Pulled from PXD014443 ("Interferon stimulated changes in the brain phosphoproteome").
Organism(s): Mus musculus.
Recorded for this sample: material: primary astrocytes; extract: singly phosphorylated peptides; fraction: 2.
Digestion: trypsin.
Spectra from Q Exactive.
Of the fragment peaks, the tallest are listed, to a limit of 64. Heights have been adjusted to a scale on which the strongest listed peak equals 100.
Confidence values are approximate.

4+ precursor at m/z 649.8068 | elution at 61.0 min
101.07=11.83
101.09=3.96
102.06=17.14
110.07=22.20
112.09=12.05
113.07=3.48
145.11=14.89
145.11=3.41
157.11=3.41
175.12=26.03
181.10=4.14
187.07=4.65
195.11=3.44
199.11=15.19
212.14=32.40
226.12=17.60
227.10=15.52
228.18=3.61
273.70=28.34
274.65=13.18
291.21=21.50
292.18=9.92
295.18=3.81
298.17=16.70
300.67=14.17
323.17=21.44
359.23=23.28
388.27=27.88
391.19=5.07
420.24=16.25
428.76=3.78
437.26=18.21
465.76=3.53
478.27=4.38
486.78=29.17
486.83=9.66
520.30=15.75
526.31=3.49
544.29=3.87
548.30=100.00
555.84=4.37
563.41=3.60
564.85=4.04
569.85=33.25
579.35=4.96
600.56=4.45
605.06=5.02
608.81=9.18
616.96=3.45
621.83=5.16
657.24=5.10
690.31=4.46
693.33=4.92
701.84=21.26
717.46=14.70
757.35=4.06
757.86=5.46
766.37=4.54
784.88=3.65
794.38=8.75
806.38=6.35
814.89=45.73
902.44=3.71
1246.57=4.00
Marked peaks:
- y1 +R, 175.12
- y5, 717.46
- y5++, 359.23
- b1 +[iTRAQ4plex]-F, 292.18
- b2 +Q, 420.24
- b3 +Q, 548.30
- y1-H2O, 157.11
- y8-H3PO4++, 486.78
- y9-H3PO4++, 544.29
- y10-H3PO4++, 608.81
- y12-H3PO4++, 701.84
- y13-H3PO4++, 766.37
- y14-H3PO4++, 814.89
- a3, 520.30
- int(QPP), 323.17
- int(PEGEED), 657.24
- Imm-Q, 101.07
- Imm-E, 102.06
- Imm-R-NH3, 112.09
- tag ion, 145.11
Leading candidate: [iTRAQ4plex]-FQQPPQPEGEEDAS[Phospho]DGGRK[iTRAQ4plex]R
Posterior probability: 99%
Modified residues: an iTRAQ 4-plex tag on the N-terminus, phosphorylation on S14 and an iTRAQ 4-plex tag on K19 | Molecular formula: C100[13C]6H167N32[15N]2O40P | Monoisotopic mass: 2595.1958 Da | Precursor error: +0.9 ppm | Protein's organism: Mus musculus | Order not shown by the fragments: P4-D15, G16-K19